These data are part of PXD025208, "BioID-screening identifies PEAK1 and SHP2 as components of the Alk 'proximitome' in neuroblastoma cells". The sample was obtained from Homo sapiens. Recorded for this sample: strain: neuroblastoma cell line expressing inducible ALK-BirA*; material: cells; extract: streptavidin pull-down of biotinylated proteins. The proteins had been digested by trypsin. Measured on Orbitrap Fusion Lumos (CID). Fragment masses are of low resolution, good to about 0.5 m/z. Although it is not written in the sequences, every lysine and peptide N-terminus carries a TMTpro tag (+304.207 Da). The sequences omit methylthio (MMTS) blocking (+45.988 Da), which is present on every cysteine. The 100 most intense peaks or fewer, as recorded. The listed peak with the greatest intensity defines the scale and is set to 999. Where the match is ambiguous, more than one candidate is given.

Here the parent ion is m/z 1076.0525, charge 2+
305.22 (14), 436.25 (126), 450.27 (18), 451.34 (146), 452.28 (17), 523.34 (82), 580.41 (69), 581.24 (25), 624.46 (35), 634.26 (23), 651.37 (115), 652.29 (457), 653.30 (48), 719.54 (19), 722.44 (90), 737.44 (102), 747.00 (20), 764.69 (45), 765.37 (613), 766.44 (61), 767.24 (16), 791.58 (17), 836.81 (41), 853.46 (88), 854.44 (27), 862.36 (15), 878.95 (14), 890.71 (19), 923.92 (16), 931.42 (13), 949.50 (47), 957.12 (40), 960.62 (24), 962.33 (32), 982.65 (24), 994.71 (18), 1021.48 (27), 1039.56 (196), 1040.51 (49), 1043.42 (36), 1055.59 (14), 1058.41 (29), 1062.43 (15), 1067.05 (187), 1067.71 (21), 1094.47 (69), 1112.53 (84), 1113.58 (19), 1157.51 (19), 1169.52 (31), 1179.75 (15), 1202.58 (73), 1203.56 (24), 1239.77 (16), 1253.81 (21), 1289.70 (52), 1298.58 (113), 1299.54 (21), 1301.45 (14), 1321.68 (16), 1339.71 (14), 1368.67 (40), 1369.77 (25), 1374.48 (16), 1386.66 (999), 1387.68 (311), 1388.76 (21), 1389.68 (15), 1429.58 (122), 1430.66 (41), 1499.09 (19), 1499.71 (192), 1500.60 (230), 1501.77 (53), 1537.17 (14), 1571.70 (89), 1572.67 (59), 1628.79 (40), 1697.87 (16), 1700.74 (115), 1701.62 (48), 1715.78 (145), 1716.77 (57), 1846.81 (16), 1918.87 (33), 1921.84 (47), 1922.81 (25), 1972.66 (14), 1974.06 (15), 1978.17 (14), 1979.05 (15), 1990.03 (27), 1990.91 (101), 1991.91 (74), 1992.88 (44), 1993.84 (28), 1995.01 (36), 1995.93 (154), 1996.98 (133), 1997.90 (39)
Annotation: 451.34: y1 +K; 580.41: y2 +E; 651.37: y3 +A; 722.44: y4 +A; 853.46: y5 +M; 982.65: y6 +E; 1039.56: y7 +G; 1202.58: y8 +Y; 1289.70: y9 +S; 1386.66: y10 +P; 1499.71: y11 +L; 1628.79: y12 +E; 1715.78: y13 +S; 436.25: b1 +M; 523.34: b2 +S; 652.29: b3 +E; 765.37: b4 +L; 949.50: b6 +PS; 1112.53: b7 +Y; 1169.52: b8 +G; 1298.58: b9 +E; 1429.58: b10 +M; 1500.60: b11 +A; 1571.70: b12 +A; 1700.74: b13 +E; 1021.48: y7-H2O; 1368.67: y10-H2O; 634.26: b3-H2O; 931.42: b6-H2O; 1094.47: b7-H2O; 737.44: a4; 1067.05: precursor-H2O++; 452.28: y1 isotope; 581.24: y2 isotope; 653.30: b3 isotope; 766.44: b4 isotope; 854.44: y5 isotope; 1040.51: y7 isotope; 1113.58: b7 isotope; 1203.56: y8 isotope; 1299.54: b9 isotope; 1369.77: y10-H2O isotope; 1387.68: y10 isotope; 1430.66: b10 isotope; 1501.77: b11 isotope; 1572.67: b12 isotope; 1701.62: b13 isotope; 1716.77: y13 isotope
Putative peptide: MSELPSYGEMAAEK [confident]
Modifications: only the fixed ones; Elemental formula: C81[13C]14H153N17[15N]4O30S2; Monoisotopic mass: 2150.0885 Da; Backbone bonds with an ion: 13 of 13; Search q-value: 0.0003; Taxon: Homo sapiens; Order not fixed by the main ion series: none